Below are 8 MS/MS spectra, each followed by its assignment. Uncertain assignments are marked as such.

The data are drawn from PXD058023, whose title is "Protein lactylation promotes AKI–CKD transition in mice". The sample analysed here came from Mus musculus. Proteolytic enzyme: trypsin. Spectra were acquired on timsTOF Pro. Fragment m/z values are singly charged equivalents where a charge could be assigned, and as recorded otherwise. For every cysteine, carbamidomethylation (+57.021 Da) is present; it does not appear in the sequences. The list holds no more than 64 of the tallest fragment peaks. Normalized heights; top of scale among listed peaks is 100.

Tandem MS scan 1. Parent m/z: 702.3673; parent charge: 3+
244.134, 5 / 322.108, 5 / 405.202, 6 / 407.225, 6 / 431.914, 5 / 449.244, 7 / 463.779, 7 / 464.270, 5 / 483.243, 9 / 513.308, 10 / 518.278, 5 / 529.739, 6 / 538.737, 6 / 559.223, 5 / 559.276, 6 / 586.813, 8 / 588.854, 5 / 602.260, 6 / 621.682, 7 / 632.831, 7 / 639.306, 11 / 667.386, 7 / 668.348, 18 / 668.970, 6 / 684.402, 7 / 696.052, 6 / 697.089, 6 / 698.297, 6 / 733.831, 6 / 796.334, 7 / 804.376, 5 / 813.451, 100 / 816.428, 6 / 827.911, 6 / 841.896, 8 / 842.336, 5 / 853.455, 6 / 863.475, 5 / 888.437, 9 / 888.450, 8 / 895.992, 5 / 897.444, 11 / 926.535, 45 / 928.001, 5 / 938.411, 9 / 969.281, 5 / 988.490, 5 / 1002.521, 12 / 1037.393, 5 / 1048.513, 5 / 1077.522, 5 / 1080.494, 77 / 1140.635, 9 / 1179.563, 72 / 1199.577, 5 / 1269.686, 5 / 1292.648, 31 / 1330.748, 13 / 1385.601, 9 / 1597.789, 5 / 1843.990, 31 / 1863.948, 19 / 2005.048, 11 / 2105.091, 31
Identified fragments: 407.225 y6(2+), 483.243 b8(2+), 513.308 y8(2+), 813.451 y6, 926.535 y7, 1080.494 b9, 1140.635 y9, 1179.563 b10, 1292.648 b11, 1863.948 y15, 2105.091 parent
Peptide candidates:
1. LQEEHSLQDVIFK(+86.04)SAFK [0.30]
2. LQEEHSLQDVIFKSAFK(+86.04) [0.10]
3. something else [0.60]
Positional isomers that this scan does not fully resolve.

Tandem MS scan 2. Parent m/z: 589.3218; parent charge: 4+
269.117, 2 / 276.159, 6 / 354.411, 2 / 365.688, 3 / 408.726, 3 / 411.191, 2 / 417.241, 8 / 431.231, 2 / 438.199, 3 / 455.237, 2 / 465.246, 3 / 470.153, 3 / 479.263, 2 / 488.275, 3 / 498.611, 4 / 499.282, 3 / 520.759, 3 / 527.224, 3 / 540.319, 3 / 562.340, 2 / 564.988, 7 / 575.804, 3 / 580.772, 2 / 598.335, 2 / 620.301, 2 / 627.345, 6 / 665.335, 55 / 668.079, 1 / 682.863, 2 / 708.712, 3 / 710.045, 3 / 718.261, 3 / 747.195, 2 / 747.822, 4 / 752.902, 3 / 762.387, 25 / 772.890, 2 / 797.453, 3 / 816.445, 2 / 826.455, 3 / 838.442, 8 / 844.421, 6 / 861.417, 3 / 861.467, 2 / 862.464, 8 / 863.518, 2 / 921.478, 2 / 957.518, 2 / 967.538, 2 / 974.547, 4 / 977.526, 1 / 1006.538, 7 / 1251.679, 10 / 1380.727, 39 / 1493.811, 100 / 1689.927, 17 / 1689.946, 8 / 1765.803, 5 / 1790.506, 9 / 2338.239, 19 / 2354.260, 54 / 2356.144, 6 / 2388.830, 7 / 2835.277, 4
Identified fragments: 431.231 b8(2+), 438.199 int. PEPN, 479.263 b9-NH3(2+), 498.611 y13(3+), 540.319 y9(2+), 665.335 b6, 762.387 b7, 838.442 y7, 844.421 b8-NH3, 861.467 b8, 957.518 b9-NH3, 974.547 b9, 1006.538 y18-H2O(2+), 1251.679 y11, 1380.727 y12, 1493.811 y13, 1689.927 y15, 2354.260 parent
Peptide candidates:
1. ARPEPNPVIEGDLKPAK(+72.02)HGTR [0.20]
2. ARPEPNPVIEGDLK(+72.02)PAKHGTR [0.10]
3. something else [0.70]
Positional isomers that this scan does not fully resolve.

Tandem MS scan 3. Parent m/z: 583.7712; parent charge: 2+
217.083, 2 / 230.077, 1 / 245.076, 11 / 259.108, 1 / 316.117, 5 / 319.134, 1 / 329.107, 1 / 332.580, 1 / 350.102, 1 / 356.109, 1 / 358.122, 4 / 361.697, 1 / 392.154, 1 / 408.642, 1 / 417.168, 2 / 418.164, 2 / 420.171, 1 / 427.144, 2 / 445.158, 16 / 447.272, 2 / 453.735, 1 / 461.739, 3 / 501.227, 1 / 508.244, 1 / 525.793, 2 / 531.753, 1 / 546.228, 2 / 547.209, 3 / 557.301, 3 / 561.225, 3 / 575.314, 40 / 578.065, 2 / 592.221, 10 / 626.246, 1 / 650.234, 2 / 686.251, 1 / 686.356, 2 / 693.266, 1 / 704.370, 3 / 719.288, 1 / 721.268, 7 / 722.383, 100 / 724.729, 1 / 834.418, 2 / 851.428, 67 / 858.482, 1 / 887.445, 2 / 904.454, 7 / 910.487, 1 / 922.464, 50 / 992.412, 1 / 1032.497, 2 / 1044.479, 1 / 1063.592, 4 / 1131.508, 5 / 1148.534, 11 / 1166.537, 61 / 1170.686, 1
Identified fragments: 217.083 a2, 245.076 b2, 316.117 b3, 361.697 y5(2+), 427.144 b4-H2O, 445.158 b4, 461.739 y7(2+), 557.301 y4-H2O, 575.314 y4, 592.221 b5, 704.370 y5-H2O, 721.268 b6, 722.383 y5, 851.428 y6, 904.454 y7-H2O, 922.464 y7, 992.412 b8, 1166.537 parent
Peptide candidates:
1. DEAEFEGK(+86.04)R [0.90]
Calculated monoisotopic mass: 1165.5251 Da
Protein match: Queuosine 5'-phosphate N-glycosylase/hydrolase (QNG1, G3X8U3)
Protein positions: 192-200
Residues whose order the peaks leave open: D1-E2, G7-K8

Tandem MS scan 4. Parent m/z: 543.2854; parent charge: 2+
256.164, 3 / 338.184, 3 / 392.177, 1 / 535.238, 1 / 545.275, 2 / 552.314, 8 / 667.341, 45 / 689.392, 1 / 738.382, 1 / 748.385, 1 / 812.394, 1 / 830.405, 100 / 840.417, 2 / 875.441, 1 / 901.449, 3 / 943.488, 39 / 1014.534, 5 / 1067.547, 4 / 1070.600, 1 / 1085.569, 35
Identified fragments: 256.164 b3, 338.184 y2, 552.314 y3, 667.341 y4, 748.385 b6, 812.394 y5-H2O, 830.405 y5, 943.488 y6, 1014.534 y7, 1085.569 parent
Peptide candidates:
1. AAIYDK(+86.04)YR [0.90]
Calculated monoisotopic mass: 1084.5553 Da
Protein match: Large ribosomal subunit protein bL28m (Mrpl28, Q9D1B9)
Protein positions: 185-192
Residues whose order the peaks leave open: Y7-R8

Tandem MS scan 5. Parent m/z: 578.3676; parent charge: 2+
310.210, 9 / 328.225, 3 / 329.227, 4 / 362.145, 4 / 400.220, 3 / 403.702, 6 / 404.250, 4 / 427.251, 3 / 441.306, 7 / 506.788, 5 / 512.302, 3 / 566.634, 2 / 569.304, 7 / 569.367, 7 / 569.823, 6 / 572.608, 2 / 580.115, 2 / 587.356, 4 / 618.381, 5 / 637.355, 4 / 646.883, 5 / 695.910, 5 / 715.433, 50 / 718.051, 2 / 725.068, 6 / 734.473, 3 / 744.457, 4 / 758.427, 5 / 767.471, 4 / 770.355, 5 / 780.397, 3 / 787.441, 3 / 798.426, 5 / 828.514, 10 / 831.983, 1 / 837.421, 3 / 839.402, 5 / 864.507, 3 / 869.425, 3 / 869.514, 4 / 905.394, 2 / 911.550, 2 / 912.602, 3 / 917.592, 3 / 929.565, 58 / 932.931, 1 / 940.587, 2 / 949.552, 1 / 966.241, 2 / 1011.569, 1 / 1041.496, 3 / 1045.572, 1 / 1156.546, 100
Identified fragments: 310.210 b3-H2O, 328.225 b3, 404.250 y4, 441.306 b4, 569.367 parent-H2O(2+), 618.381 y5, 715.433 y6, 734.473 b6-H2O, 828.514 y7, 911.550 y8-H2O, 929.565 y8
Peptide candidates:
1. LLTLPK(+86.04)SIGK [0.90]
Calculated monoisotopic mass: 1154.7275 Da
Protein match: Leucine-rich repeat-containing protein 1 (Lrrc1, Q80VQ1)
Protein positions: 301-310
Residues whose order the peaks leave open: S7-K10

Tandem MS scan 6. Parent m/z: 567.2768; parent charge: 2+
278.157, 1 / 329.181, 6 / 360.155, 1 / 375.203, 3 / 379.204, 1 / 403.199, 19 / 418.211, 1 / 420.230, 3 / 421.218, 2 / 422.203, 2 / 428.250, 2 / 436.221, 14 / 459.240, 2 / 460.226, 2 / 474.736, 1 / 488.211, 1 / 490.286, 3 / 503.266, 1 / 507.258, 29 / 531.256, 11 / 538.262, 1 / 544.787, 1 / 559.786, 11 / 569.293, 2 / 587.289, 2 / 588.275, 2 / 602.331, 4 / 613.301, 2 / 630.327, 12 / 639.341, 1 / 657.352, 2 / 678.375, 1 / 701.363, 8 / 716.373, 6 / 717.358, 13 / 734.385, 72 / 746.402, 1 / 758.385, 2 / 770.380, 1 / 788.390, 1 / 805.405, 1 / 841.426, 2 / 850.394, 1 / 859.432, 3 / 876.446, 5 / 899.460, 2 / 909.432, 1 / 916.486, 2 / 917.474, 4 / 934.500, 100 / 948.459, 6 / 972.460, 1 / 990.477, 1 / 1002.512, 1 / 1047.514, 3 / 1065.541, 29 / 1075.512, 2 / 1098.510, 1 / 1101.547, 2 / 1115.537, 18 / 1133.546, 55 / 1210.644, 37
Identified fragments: 490.286 y3, 788.390 y5-NH3, 805.405 y5, 859.432 y6-NH3, 876.446 y6, 1133.546 parent
Peptide candidates:
1. QEAEWKEK(+86.04) [0.25]
2. QEAEWK(+86.04)EK [0.10]
3. something else [0.65]
Positional isomers that this scan does not fully resolve.

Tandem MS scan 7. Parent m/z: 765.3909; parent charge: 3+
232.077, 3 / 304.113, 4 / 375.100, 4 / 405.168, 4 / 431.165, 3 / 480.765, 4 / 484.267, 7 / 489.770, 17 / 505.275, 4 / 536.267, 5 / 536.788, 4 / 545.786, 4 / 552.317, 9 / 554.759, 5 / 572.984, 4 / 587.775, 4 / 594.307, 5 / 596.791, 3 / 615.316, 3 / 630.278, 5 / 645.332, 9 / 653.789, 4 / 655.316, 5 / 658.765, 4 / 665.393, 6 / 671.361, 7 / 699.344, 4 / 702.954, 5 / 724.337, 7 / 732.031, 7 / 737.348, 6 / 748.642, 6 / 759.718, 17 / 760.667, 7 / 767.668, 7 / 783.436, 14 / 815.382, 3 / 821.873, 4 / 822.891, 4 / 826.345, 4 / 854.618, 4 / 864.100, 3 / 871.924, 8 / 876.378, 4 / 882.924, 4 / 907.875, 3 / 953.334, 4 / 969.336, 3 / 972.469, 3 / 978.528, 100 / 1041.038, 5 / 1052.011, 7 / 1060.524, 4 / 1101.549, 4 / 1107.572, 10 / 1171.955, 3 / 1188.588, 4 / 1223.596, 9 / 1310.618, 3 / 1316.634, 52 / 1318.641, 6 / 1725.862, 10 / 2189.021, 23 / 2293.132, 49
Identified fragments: 304.113 int. TSD, 480.765 y7-H2O(2+), 484.267 b9-H2O(2+), 489.770 y7(2+), 536.788 b10(2+), 552.317 y3, 594.307 b11(2+), 655.316 y10(2+), 665.393 y4, 759.718 parent-NH3(3+), 783.436 b7, 815.382 b15(2+), 871.924 b16(2+), 978.528 y7, 1052.011 b18-NH3(2+), 1060.524 b18(2+), 1107.572 y8, 1316.634 b12, 1725.862 y14
Peptide candidates:
1. DVTRPTITTSDEPDTLYK(+86.04)R [0.90]
Calculated monoisotopic mass: 2293.1438 Da
Protein match: Small ribosomal subunit protein uS10m (Mrps10, Q80ZK0)
Protein positions: 16-34
Residues whose order the peaks leave open: D1-P5, T6-I7, P13-T15, Y17-K18

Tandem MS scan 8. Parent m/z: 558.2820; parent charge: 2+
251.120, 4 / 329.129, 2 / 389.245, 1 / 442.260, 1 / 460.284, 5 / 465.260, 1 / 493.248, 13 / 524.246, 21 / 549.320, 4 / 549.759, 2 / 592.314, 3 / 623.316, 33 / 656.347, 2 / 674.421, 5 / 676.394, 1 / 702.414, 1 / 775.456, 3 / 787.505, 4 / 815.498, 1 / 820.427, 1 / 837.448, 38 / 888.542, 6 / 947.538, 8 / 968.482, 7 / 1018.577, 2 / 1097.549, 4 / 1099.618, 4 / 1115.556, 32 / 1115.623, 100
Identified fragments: 251.120 a2, 465.260 a3, 493.248 b3, 524.246 y4, 549.759 parent-NH3(2+), 592.314 b4, 623.316 y5, 820.427 y6-NH3, 837.448 y6, 968.482 y7, 1115.556 parent
Peptide candidates:
1. FMK(+86.04)VGYER [0.90]
Calculated monoisotopic mass: 1114.5481 Da
Protein match: Luc7-like protein 3 (Luc7l3, Q5SUF2)
Protein positions: 76-83
Residues whose order the peaks leave open: G5-R8